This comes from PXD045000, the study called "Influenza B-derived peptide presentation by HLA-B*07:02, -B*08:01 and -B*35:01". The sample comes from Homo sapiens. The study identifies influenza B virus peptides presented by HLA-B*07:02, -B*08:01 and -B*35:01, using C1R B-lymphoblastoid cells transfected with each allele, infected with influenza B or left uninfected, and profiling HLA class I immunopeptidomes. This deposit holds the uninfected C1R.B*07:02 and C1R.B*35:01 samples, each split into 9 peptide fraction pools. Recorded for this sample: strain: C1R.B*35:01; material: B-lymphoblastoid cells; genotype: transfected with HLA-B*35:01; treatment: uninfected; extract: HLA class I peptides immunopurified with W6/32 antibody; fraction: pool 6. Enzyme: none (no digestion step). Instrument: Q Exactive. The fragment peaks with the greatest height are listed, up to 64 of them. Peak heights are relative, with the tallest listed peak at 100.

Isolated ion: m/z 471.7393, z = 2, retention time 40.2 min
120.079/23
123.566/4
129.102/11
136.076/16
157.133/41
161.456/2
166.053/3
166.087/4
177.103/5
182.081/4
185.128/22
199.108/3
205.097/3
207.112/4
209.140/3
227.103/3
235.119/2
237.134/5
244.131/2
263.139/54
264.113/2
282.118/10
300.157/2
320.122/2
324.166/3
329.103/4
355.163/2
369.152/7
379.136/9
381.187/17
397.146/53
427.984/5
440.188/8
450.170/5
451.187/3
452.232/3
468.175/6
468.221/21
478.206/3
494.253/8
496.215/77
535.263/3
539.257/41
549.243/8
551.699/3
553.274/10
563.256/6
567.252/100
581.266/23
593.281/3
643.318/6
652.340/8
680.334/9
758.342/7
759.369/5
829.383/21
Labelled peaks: 166.09 = y1 +F, 263.14 = y2 +P, 643.32 = y6, 758.34 = y7 +D, 829.38 = y8 +A, 185.13 = b2 +IA, 300.16 = b3 +D, 581.27 = b6 +GSH, 680.33 = b7 +V, 563.26 = b6-H2O, 157.13 = a2, 553.27 = a6, 652.34 = a7, 282.12 = internal GSH, 324.17 = internal SHV, 381.19 = internal GSHV, 397.15 = internal DGSH, 120.08 = imm(F)
Candidates:
1. IADGSHVPF - 0.99
PTMs: none
Formula: C43H63N11O13
Theoretical neutral mass: 941.4607 Da
Share of listed intensity explained: 44%
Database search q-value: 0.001
Protein match: Oxidative stress-induced growth inhibitor 2 (OSGIN2, Q9Y236)
Residues: 243-251
Order taken from the database: G4-H6